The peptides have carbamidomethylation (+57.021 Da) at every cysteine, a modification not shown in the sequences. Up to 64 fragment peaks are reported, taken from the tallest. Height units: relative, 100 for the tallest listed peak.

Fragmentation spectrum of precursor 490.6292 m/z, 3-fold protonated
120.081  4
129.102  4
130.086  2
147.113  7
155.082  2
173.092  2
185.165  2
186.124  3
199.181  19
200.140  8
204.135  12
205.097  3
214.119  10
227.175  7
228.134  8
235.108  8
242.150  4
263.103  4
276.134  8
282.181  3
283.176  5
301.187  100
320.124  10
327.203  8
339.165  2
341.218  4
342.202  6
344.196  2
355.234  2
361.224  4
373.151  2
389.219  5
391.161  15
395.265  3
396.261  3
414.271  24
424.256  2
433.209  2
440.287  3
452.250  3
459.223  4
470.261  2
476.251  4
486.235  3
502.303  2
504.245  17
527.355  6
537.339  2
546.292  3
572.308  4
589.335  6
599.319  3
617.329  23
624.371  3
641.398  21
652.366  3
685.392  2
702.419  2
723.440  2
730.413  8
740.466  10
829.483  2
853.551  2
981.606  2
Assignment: LLDFGAIVNILPGK - very high
PTMs: none
Chemical formula: C70H116N16O18
Calculated mass: 1468.8654 Da
Precursor mass error: +0.3 ppm
Explained intensity: 85%
Source protein: Polyribonucleotide nucleotidyltransferase (pnp, Q0KCT4)
Stretches of unproven order: none
Fragment annotation: {"y1": 147.113, "y2": 204.135, "y3": 301.187, "y4": 414.271, "y5": 527.355, "y6": 641.398, "y7": 740.466, "y8": 853.551, "y10": 981.606, "b2": 227.175, "b3": 342.202, "b5": 546.292, "b6": 617.329, "b7": 730.413, "b8": 829.483, "y1-H2O": 129.102, "y1-NH3": 130.086, "y2-H2O": 186.124, "y3-H2O": 283.176, "y4-H2O": 396.261, "y6-NH3": 624.371, "y7-NH3": 723.440, "b6-H2O": 599.319, "a2": 199.181, "a6": 589.335, "a7": 702.419, "internal PG": 155.082, "internal NI-CO": 200.140, "internal FG": 205.097, "internal VN": 214.119, "internal NI": 228.134, "internal DF-CO": 235.108, "internal GAI": 242.150, "internal DF": 263.103, "internal FGA": 276.134, "internal DFG": 320.124, "internal IVN": 327.203, "internal NIL": 341.218, "internal FGAI": 389.219, "internal DFGA": 391.161, "internal LDFG": 433.209, "internal IVNI": 440.287, "imm F": 120.081}

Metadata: Taxonomy: Cupriavidus necator H16. Peptides were produced with trypsin as the protease. Instrument used: Q Exactive HF. Fragmentation used: HCD.